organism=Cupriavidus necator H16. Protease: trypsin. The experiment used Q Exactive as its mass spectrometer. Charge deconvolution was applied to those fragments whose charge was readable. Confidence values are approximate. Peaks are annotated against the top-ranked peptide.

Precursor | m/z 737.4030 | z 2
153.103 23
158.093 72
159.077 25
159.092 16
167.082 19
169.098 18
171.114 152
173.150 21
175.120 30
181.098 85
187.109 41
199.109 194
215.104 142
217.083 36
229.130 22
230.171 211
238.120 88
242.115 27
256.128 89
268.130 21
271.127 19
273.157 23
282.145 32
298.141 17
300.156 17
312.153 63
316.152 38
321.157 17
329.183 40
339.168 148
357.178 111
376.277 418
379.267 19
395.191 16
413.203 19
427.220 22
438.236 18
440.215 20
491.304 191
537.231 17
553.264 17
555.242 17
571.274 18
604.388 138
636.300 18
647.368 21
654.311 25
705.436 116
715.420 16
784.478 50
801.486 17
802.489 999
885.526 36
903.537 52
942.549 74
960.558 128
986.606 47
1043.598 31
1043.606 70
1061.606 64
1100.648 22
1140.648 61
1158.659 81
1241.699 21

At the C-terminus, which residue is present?
K, that is, lysine.

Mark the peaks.
159.08 [TG internal], 171.11 [TP-CO internal], 181.10 [TP-H2O internal], 187.11 [a2], 199.11 [TP internal], 215.10 [b2], 217.08 [DT internal], 230.17 [intact tag], 238.12 [PTG-H2O internal], 256.13 [PTG internal], 282.15 [TPT-H2O internal], 298.14 [b3-H2O], 300.16 [TPT internal], 316.15 [b3], 357.18 [TPTG internal], 376.28 [y1], 395.19 [b4-H2O], 413.20 [b4], 427.22 [PTLD internal], 491.30 [y2], 553.26 [b6-H2O], 571.27 [b6], 604.39 [y3], 654.31 [b7-H2O], 705.44 [y4], 784.48 [y5-H2O], 802.49 [y5], 885.53 [y6-H2O], 903.54 [y6], 942.55 [y7-H2O], 960.56 [y7], 1043.60 [y8-H2O], 1061.61 [y8], 1140.65 [y9-H2O], 1158.66 [y9], 1241.70 [y10-H2O]

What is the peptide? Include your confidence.
VDTPTGTPTLDK[+229.1629] [99%]